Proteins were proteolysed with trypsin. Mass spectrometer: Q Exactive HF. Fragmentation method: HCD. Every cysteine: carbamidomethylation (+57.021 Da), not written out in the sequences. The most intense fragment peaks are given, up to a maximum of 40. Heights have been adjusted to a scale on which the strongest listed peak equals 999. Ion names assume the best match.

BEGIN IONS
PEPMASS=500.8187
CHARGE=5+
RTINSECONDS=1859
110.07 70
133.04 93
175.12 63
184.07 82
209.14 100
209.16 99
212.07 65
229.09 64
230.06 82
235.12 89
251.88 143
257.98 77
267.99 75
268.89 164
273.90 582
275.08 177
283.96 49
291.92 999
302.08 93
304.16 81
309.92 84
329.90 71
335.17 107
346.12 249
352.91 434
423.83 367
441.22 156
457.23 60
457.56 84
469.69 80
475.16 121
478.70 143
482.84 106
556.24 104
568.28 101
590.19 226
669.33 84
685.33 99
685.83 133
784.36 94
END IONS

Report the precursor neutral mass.
2499.057 Da, where the mass equals 5 times (m/z − 1.00728).

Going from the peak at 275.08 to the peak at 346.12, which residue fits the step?
Difference 71.04, in line with alanine (A) (residue mass 71.04).

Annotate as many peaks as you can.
{"175.12": "y1 +R", "304.16": "y2 +E", "441.22": "y3 +H", "556.24": "y4 +D", "669.33": "y5 +I", "335.17": "y5 2+", "784.36": "y6 +D", "568.28": "y9 2+ +HTL", "685.33": "y11 2+ +PH", "457.23": "y11 3+", "275.08": "b2 +CN", "346.12": "b3 +A", "475.16": "b4 +E", "590.19": "b5 +D", "133.04": "a1", "110.07": "Imm-H", "457.56": "y11 3+ isotope", "685.83": "y11 2+ isotope"}

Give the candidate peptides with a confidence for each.
CNAEDANNNQPHHTLDIDHER
ID confidence: 99%

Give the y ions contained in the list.
y1, y2, y3, y4, y5, y6, y9 and y11.

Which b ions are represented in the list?
b2, b3, b4 and b5.

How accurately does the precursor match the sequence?
The m/z calculates to 500.8189, so the error is -0.4 ppm.

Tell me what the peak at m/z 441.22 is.
The peak at m/z 441.22 comes from y3, that is, the last 3 residues (HER), charge 1+.